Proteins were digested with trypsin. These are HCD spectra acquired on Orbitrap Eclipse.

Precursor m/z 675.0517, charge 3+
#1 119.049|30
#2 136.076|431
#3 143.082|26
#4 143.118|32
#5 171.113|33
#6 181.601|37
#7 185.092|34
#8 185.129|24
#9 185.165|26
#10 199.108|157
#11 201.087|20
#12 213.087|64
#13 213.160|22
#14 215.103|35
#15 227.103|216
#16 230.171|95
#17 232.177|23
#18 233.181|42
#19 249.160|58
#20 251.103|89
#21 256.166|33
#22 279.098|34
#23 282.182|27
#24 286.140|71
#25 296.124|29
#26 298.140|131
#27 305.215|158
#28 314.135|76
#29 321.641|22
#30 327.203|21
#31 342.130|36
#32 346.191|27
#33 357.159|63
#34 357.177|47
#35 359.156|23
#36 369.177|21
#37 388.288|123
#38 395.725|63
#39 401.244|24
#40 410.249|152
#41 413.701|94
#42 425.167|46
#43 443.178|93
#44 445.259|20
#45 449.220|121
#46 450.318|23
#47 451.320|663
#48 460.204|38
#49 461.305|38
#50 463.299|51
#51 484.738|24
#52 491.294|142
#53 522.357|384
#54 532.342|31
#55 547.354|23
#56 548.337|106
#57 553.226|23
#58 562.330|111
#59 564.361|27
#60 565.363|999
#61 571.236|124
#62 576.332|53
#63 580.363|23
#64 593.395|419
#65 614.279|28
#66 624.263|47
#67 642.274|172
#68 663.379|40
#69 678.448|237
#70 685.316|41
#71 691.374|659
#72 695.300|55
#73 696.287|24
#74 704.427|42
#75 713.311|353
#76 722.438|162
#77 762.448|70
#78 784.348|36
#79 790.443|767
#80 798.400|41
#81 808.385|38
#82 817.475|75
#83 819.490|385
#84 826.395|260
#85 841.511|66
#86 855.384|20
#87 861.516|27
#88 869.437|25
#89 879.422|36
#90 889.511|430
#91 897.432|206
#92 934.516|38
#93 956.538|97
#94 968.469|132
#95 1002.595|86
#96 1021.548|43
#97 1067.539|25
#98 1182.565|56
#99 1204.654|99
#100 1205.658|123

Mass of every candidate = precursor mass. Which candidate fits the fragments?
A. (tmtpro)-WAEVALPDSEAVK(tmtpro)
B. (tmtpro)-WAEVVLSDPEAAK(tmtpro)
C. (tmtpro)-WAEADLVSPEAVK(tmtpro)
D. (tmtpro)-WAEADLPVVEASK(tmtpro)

Best fit: B
Matches (b and y ions) = 5 for A, 15 for B, 4 for C and 4 for D.

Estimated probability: 0.99
Ion assignments:
790.44 → b_4
451.32 → y_1
691.37 → b_3
889.51 → b_5
593.40 → y_3
819.49 → y_5
522.36 → y_2
227.10 → internal-PE
722.44 → y_4
305.22 → tag ion
199.11 → internal-PE-CO
410.25 → y_5 2+
491.29 → b_1
298.14 → internal-PEA
1205.66 → b_8 isotope
562.33 → b_2
1204.65 → b_8
1002.60 → b_6
762.45 → a_4
213.09 → internal-DP
463.30 → a_1
1021.55 → y_7
704.43 → y_4-H2O
663.38 → a_3
934.52 → y_6
342.13 → internal-DPE
185.09 → internal-DP-CO
861.52 → a_5
143.08 → internal-AA
185.17 → internal-VL-CO
401.24 → y_5-H2O 2+
213.16 → internal-VL
369.18 → internal-PEAA
201.09 → internal-AE